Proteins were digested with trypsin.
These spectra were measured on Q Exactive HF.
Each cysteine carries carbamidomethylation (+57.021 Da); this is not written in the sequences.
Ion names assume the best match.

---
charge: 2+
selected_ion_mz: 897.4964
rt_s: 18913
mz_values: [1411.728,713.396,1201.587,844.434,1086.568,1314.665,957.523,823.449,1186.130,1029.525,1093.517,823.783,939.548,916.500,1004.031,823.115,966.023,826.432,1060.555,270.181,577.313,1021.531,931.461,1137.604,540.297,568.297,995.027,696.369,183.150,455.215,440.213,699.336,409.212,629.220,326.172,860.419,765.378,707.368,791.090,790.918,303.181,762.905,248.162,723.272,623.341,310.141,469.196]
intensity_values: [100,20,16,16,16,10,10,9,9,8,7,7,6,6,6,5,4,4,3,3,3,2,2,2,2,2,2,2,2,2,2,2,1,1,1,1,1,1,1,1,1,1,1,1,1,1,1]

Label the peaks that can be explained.
303.181 = y2 | 713.396 = y6 | 844.434 = y7 | 957.523 = y8 | 1086.568 = y9 | 1201.587 = y10 | 1314.665 = y11 | 1411.728 = y12 | 762.905 = y13(2+) | 270.181 = b3 | 696.369 = y6-NH3 | 826.432 = y7-H2O | 326.172 = int. PLD | 455.215 = int. PLDE | 568.297 = int. PLDEL | 699.336 = int. PLDELM

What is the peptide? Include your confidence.
VGILPLDELMPALEQR
Probability correct: 0.99

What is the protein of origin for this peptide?
Lipase maturation factor 2 (BN1205_053120, B9QHF5, Toxoplasma gondii), residues 157 to 172.

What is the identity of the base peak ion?
The peak at m/z 1411.728 comes from y12, that is, the last 12 residues (PLDELMPALEQR), charge 1+.

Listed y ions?
y2, y6, y7, y8, y9, y10, y11, y12 and y13.

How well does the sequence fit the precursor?
The error is +1.4 ppm relative to the theoretical m/z of 897.4951.